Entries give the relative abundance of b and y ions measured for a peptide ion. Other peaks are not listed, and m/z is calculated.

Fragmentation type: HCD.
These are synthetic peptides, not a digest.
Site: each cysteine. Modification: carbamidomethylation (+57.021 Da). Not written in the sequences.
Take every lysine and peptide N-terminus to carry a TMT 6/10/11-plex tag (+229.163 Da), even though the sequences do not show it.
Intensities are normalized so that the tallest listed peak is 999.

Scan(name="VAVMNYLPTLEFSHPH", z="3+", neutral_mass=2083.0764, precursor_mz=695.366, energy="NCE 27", mass_to_charge=np.array([156.077, 253.130, 390.188, 400.276, 433.711, 477.220, 484.235, 499.344, 532.762, 589.304, 624.289, 630.385, 744.428, 753.331, 866.416, 907.491, 967.463, 1020.575, 1064.516, 1177.600]), I=np.array([20, 100, 40, 20, 20, 60, 10, 170, 819, 80, 90, 120, 839, 120, 90, 739, 80, 400, 999, 30]), label=["y1", "y2", "y3", "b2", "y7++", "y4", "y8++", "b3", "y9++", "y10++", "y5", "b4", "b5", "y6", "y7", "b6", "y8", "b7", "y9", "y10"])

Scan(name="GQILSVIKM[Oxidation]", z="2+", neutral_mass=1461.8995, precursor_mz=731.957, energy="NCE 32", mass_to_charge=np.array([287.192, 415.250, 523.311, 528.334, 636.395, 641.418, 649.434, 728.450, 822.496, 827.519, 935.580, 940.603]), I=np.array([111, 333, 111, 444, 111, 444, 999, 333, 222, 333, 111, 222]), label=["b1", "b2", "y2", "b3", "y3", "b4", "b8++", "b5", "y5", "b6", "y6", "b7"])

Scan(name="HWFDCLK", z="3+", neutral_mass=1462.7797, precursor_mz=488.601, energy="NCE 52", mass_to_charge=np.array([184.118, 277.158, 367.229, 376.276, 489.360, 553.308, 649.390, 815.404]), I=np.array([70, 90, 999, 430, 100, 60, 20, 10]), label=["b1++", "b2++", "b1", "y1", "y2", "b2", "y3", "b4"])

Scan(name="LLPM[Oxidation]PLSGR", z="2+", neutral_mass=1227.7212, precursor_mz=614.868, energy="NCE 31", mass_to_charge=np.array([175.119, 232.140, 319.172, 343.254, 387.202, 443.744, 456.338, 529.309, 553.391, 700.427, 773.397, 886.482, 910.563, 1054.617]), I=np.array([191, 42, 32, 776, 32, 21, 999, 128, 32, 308, 404, 202, 53, 53]), label=["y1", "y2", "y3", "b1", "y7++", "y8++", "b2", "y5", "b3", "b4", "y7", "y8", "b6", "b8"])

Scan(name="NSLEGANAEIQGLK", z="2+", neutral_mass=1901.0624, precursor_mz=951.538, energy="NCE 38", mass_to_charge=np.array([344.213, 376.276, 431.245, 489.360, 544.329, 546.381, 673.372, 674.440, 730.393, 787.524, 801.430, 915.473, 916.567, 986.510, 987.604, 1101.646, 1115.553, 1172.684, 1228.637, 1229.705, 1356.696, 1358.748, 1413.717, 1471.832, 1526.801, 1558.864]), I=np.array([599, 999, 809, 230, 460, 769, 609, 430, 310, 290, 270, 310, 100, 200, 90, 100, 350, 40, 110, 140, 70, 60, 30, 20, 20, 20]), label=["b1", "y1", "b2", "y2", "b3", "y3", "b4", "y4", "b5", "y5", "b6", "b7", "y6", "b8", "y7", "y8", "b9", "y9", "b10", "y10", "b11", "y11", "b12", "y12", "b13", "y13"])

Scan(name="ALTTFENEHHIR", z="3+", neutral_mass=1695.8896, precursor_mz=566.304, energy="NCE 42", mass_to_charge=np.array([175.119, 213.135, 281.664, 288.203, 301.207, 403.207, 414.291, 425.262, 515.339, 541.262, 562.321, 616.387, 691.363, 763.455, 805.406, 892.498, 934.449, 1006.541, 1081.517, 1135.583]), I=np.array([999, 91, 236, 527, 672, 36, 781, 890, 818, 36, 672, 908, 182, 218, 291, 182, 182, 91, 54, 54]), label=["y1", "y3++", "y4++", "y2", "b1", "y6++", "b2", "y3", "b3", "y8++", "y4", "b4", "y5", "b5", "y6", "b6", "y7", "b7", "y8", "b8"])

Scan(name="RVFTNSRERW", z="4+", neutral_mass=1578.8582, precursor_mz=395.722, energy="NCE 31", mass_to_charge=np.array([193.639, 205.097, 316.708, 361.198, 364.215, 367.232, 407.230, 424.212, 459.263, 467.769, 474.736, 490.241, 548.270, 597.804, 610.341]), I=np.array([307, 77, 154, 307, 230, 307, 154, 154, 307, 384, 999, 538, 768, 230, 154]), label=["b1++", "y1", "b3++", "y2", "b7+++", "b4++", "b8+++", "y6++", "b9+++", "b6++", "y7++", "y3", "y8++", "y9++", "b8++"])

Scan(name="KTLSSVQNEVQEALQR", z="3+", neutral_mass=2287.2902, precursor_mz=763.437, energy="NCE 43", mass_to_charge=np.array([175.119, 294.218, 303.178, 344.742, 401.284, 416.262, 444.800, 487.299, 488.316, 537.850, 587.428, 601.879, 616.341, 658.901, 688.476, 723.422, 744.400, 772.956, 843.468, 888.592, 972.511, 975.624, 1074.692, 1086.554, 1202.751, 1214.612, 1313.681, 1400.713]), I=np.array([699, 170, 160, 390, 420, 130, 749, 470, 999, 270, 170, 340, 150, 170, 90, 150, 220, 20, 180, 90, 60, 100, 40, 100, 20, 50, 10, 10]), label=["y1", "b1++", "y2", "b2++", "b3++", "y3", "b4++", "y4", "b5++", "b6++", "b1", "b7++", "y5", "b8++", "b2", "b9++", "y6", "b10++", "y7", "b4", "y8", "b5", "b6", "y9", "b7", "y10", "y11", "y12"])

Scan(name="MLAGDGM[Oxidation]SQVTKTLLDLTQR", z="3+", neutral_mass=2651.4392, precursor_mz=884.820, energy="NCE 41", mass_to_charge=np.array([175.119, 303.178, 361.211, 404.225, 474.295, 517.309, 545.332, 602.353, 632.336, 658.909, 709.432, 717.380, 745.420, 758.967, 774.402, 822.996, 858.504, 866.512, 959.552]), I=np.array([410, 60, 659, 130, 450, 999, 270, 100, 130, 70, 80, 410, 100, 30, 220, 100, 120, 110, 150]), label=["y1", "y2", "b1", "y3", "b2", "y4", "b3", "b4", "y5", "y9++", "y10++", "b5", "y6", "y11++", "b6", "y12++", "y7", "y13++", "y8"])

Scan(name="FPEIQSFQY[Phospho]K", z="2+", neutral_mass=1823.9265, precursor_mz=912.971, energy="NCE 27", mass_to_charge=np.array([376.276, 377.239, 474.291, 603.334, 619.305, 716.418, 724.855, 747.364, 844.477, 894.432, 931.509, 981.464, 1078.577, 1206.636, 1222.607, 1448.702]), I=np.array([100, 999, 20, 170, 70, 120, 220, 30, 130, 100, 50, 150, 20, 20, 70, 330]), label=["y1", "b1", "b2", "b3", "y2", "b4", "y9++", "y3", "b5", "y4", "b6", "y5", "b7", "b8", "y7", "y9"])

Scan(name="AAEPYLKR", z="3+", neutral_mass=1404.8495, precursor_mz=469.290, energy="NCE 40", mass_to_charge=np.array([175.119, 266.692, 301.207, 323.234, 372.244, 453.292, 501.287, 517.813, 553.332, 598.340, 645.461, 761.403, 808.524, 874.487, 905.577, 1034.620, 1105.657]), I=np.array([809, 30, 280, 20, 440, 619, 999, 20, 80, 110, 10, 190, 30, 60, 140, 20, 20]), label=["y1", "y2++", "b1", "y3++", "b2", "y5++", "b3", "y6++", "y7++", "b4", "y3", "b5", "y4", "b6", "y5", "y6", "y7"])

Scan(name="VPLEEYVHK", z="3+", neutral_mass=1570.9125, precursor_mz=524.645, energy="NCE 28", mass_to_charge=np.array([257.171, 306.705, 329.239, 376.276, 388.237, 452.758, 513.335, 517.279, 539.375, 598.829, 612.403, 622.348, 668.418, 775.466, 797.461, 960.524, 1059.592]), I=np.array([859, 230, 170, 420, 180, 130, 999, 20, 90, 120, 150, 140, 150, 30, 380, 220, 170]), label=["y2++", "y3++", "b1", "y1", "y4++", "y5++", "y2", "y6++", "b3", "b8++", "y3", "y8++", "b4", "y4", "b5", "b6", "b7"])